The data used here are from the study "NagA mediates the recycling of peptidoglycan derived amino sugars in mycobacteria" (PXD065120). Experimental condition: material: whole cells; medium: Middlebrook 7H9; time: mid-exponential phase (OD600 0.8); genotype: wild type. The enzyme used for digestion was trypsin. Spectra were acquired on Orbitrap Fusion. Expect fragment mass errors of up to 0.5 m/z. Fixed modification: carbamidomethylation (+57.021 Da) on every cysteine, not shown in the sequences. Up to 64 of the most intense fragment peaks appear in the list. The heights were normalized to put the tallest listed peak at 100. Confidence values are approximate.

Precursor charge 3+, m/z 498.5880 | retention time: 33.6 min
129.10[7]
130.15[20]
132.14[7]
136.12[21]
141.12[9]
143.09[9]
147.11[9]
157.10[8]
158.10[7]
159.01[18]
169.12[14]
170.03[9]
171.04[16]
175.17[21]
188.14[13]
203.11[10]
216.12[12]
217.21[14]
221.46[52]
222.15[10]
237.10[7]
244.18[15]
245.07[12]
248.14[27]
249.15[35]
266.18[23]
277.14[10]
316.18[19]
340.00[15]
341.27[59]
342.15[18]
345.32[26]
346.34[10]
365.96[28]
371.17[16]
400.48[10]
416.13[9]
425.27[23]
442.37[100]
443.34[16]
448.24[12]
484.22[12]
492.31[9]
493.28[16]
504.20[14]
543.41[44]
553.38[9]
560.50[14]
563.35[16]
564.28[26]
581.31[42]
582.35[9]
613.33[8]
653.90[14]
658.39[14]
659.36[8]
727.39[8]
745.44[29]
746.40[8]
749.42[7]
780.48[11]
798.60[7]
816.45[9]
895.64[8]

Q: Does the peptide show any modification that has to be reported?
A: None to report.

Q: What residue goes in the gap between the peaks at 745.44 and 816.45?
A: A difference of 71.01 is observed; it matches alanine (A), residue mass 71.04.

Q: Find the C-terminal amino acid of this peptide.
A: That is arginine (R).

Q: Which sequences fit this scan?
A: QHPFAPASDTPGLR (confident, 99%)

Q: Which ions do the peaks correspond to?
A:
y1-H2O	157.10
y1	175.17
b2-H2O	248.14
b2-NH3	249.15
b2	266.18
b6++	340.00
y3	345.32
y4-NH3	425.27
y4	442.37
y4 isotope	443.34
b4-H2O	492.31
y5	543.41
a5	553.38
b5-H2O	563.35
b5-NH3	564.28
b5	581.31
b5 isotope	582.35
y6	658.39
y6 isotope	659.36
y7	745.44
y7 isotope	746.40
b7	749.42
y8	816.45

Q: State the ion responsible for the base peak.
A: mz=442.37; ion=y4; description=the last 4 residues (PGLR), charge 1+

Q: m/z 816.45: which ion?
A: m/z 816.45 is identified as y8, representing the last 8 residues (ASDTPGLR), charge 1+.